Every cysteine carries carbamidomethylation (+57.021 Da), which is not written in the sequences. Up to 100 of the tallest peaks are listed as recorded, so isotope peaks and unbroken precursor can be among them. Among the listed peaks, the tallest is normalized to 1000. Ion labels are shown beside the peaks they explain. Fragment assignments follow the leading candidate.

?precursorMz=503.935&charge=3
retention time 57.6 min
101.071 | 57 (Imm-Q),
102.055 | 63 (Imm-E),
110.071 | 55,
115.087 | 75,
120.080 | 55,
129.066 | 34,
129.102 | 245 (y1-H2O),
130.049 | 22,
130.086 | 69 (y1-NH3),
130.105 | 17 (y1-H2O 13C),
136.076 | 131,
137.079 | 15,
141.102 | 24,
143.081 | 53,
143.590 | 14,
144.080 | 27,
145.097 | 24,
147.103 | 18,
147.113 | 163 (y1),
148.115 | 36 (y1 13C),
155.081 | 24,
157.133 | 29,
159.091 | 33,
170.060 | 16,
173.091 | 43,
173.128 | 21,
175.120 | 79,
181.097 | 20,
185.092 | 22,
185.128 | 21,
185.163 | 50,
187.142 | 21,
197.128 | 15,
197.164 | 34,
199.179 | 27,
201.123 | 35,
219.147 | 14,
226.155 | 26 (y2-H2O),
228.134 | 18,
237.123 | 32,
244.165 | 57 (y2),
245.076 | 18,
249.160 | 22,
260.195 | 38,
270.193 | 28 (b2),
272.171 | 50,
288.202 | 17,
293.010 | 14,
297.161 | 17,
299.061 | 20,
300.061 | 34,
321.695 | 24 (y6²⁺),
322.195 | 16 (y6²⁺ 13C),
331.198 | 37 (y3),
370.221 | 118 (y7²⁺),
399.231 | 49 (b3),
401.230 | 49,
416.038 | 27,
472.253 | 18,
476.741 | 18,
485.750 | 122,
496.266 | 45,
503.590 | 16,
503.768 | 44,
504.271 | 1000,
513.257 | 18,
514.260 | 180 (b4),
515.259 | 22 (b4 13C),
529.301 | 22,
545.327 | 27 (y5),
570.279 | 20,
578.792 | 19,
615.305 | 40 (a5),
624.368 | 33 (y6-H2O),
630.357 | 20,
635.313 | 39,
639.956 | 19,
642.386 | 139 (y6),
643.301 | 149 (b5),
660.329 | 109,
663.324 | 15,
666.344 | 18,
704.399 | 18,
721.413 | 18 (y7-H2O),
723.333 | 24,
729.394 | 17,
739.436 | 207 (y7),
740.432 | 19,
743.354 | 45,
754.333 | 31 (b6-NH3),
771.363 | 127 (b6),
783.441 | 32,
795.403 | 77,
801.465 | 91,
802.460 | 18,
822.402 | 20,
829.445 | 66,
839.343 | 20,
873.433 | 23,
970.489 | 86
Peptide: RLEDEQPPTLSPK
How sure: confident
Other contenders: n/a
Modified residues: none
Molecular formula: C65H108N18O23
Calculated mass: 1508.7835 Da
Cleavages seen: 10 of 12
Source protein: Calcium-activated potassium channel subunit alpha-1 (Kcnma1, Q08460)
Protein's organism: Mus musculus
Precursor neutral mass: 1508.783 Da
Stretches of unproven order: R1-L2, T9-L10

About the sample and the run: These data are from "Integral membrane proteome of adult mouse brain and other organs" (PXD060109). Species of origin: Mus musculus. Conditions of this sample: genotype: wild type; material: forebrain; extract: integral membrane fraction (carbonate-extracted); time: adult. The protein sample was treated with trypsin for digestion.